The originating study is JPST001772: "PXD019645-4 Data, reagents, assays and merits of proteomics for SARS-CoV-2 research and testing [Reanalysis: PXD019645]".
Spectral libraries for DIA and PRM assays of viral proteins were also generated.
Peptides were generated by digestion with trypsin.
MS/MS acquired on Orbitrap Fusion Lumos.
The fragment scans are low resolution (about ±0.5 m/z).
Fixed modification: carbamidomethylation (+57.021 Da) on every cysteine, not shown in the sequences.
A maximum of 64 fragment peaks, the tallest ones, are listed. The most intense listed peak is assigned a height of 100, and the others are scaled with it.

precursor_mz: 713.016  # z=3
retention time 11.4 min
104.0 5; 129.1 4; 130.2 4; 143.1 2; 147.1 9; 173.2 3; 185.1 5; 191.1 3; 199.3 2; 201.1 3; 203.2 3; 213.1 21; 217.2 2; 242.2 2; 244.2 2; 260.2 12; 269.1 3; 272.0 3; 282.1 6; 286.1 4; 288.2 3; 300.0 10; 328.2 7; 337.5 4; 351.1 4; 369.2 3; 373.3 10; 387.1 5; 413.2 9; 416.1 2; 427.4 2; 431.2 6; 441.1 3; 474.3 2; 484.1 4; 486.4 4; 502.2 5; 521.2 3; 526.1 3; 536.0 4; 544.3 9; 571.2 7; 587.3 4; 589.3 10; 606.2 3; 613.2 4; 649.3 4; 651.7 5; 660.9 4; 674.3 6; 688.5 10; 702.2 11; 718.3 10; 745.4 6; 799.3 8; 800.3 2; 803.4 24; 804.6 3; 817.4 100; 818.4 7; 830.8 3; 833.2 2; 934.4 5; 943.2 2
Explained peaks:
147.1 y1
260.2 y2
373.3 y3
486.4 y4
688.5 y6
803.4 y7
660.9 y12(2+)
718.3 y13(2+)
286.1 b2
502.2 b4
589.3 b5
702.2 b6
817.4 b7
129.1 y1-H2O
242.2 y2-H2O
269.1 b2-NH3
571.2 b5-H2O
799.3 b7-H2O
104.0 imm M
804.6 y7 isotope
Rank 1: ERSESLDPDSSMDTTLILK - near certain
Mods: none
Theoretical neutral mass: 2136.0256 Da
Backbone bonds with an ion: 11 of 18
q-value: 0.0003
Order not shown by the fragments: E1-R2, S3-E4, P8-M12